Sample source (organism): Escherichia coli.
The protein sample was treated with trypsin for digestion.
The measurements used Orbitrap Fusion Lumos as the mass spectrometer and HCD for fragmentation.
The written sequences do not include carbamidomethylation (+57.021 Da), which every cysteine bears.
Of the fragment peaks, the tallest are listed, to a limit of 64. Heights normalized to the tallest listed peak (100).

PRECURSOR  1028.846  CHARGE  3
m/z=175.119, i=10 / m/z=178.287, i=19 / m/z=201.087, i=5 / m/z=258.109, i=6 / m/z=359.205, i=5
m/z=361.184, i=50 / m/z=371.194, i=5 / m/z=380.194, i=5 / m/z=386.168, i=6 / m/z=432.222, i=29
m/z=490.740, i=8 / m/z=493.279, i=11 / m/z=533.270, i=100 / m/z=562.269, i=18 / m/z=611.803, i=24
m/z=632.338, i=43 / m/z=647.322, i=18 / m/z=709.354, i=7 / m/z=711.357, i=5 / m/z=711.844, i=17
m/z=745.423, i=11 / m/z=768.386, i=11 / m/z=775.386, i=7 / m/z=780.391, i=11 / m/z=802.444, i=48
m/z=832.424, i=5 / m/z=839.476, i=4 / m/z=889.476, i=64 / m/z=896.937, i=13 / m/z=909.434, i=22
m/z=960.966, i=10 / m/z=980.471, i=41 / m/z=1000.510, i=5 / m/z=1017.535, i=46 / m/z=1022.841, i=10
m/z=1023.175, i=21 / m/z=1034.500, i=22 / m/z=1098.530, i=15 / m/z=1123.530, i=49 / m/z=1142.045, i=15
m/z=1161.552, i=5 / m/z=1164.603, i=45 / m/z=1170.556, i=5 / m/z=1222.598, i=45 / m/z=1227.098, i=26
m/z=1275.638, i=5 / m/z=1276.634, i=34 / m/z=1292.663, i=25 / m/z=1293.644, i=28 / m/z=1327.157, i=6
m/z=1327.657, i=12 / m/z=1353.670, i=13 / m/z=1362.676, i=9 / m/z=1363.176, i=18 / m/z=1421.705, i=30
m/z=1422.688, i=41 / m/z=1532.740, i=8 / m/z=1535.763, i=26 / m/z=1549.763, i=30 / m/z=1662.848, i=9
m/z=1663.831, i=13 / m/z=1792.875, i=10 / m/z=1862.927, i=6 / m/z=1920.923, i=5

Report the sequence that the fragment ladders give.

The precursor ion (m/z 1028.846, charge 3+) has a neutral mass of 3083.516 Da.

y series (read from the C-terminus; start 19.018, water plus a proton):
y1 175.119: +156.101 = R
y? 361.184: +186.065 = a gap (could be W, or A + D, or E + G, in either order)
y? 432.222: +71.038 = A
y? 533.270: +101.048 = T
y? 632.338: +99.068 = V
y? 745.423: +113.085 = L/I
y? 802.444: +57.021 = G
y? 889.476: +87.032 = S
y? 1017.535: +128.059 = Q
y? 1164.603: +147.068 = F
y? 1292.663: +128.060 = Q
y? 1421.705: +129.042 = E
y? 1549.763: +128.058 = Q
y? 1662.848: +113.085 = L/I
y? 1862.927: +200.079 = a gap (could be A + E, in either order)
Spacing between the final y ion and MH+: 1221.60 = an unread stretch

b series, read from the N-terminus, beginning at a proton (1.007):
b? 380.194: +379.187 = an unread stretch
b? 493.279: +113.085 = L/I
b? 709.354: +216.075 = a gap (could be D + T, or E + S, in either order)
b? 780.391: +71.037 = A
b? 909.434: +129.043 = E
b? 980.471: +71.037 = A
b? 1123.530: +143.059 = E(+14.02)
b? 1222.598: +99.068 = V
b? 1293.644: +71.046 = A
b? 1422.688: +129.044 = E
b? 1535.763: +113.075 = L/I
b? 1663.831: +128.068 = Q
b? 1792.875: +129.044 = E
b? 1920.923: +128.048 = Q

Putting the steps together: {379.187}L{216.075}AEAE(me)VAELQEQFQSGLVTA{186.065}R. This is not a full sequence. I and L are not distinguished.

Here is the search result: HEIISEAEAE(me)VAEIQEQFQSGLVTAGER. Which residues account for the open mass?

The gap of 379.187 is HEI, calculated 379.186.
The gap of 216.075 is SE, calculated 216.075.
The gap of 186.065 is GE, calculated 186.064.
The whole peptide comes to 3083.505 Da, against 3083.516 measured.

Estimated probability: 90%
Labelled peaks: 175.12 -> y1; 201.09 -> internal EA; 258.11 -> internal QE; 361.18 -> y3; 371.19 -> internal EIQ; 380.19 -> b3; 386.17 -> internal QEQ; 432.22 -> y4; 490.74 -> b9²⁺; 493.28 -> b4; 533.27 -> y5; 562.27 -> b10²⁺; 611.80 -> b11²⁺; 632.34 -> y6; 647.32 -> b12²⁺; 709.35 -> b6; 711.36 -> y13²⁺; 711.84 -> b13²⁺; 745.42 -> y7; 768.39 -> b14²⁺; 775.39 -> y14²⁺; 780.39 -> b7; 802.44 -> y8; 889.48 -> y9; 896.94 -> b16²⁺; 909.43 -> b8; 960.97 -> b17²⁺; 980.47 -> b9; 1000.51 -> y10-NH3; 1017.54 -> y10; 1022.84 -> precursor-H2O³⁺; 1023.18 -> precursor-NH3³⁺; 1034.50 -> b18²⁺; 1098.53 -> b19²⁺; 1123.53 -> b10; 1142.05 -> b20²⁺; 1161.55 -> b21-H2O²⁺; 1164.60 -> y11; 1170.56 -> b21²⁺; 1222.60 -> b11; 1227.10 -> b22²⁺; 1276.63 -> b23²⁺; 1292.66 -> y12; 1293.64 -> b12; 1327.16 -> b24²⁺; 1327.66 -> b24²⁺ iso1; 1353.67 -> b25-H2O²⁺; 1362.68 -> b25²⁺; 1363.18 -> b25²⁺ iso1; 1421.71 -> y13; 1422.69 -> b13; 1532.74 -> y14-NH3; 1535.76 -> b14; 1549.76 -> y14; 1662.85 -> y15; 1663.83 -> b15; 1792.88 -> b16; 1862.93 -> y17; 1920.92 -> b17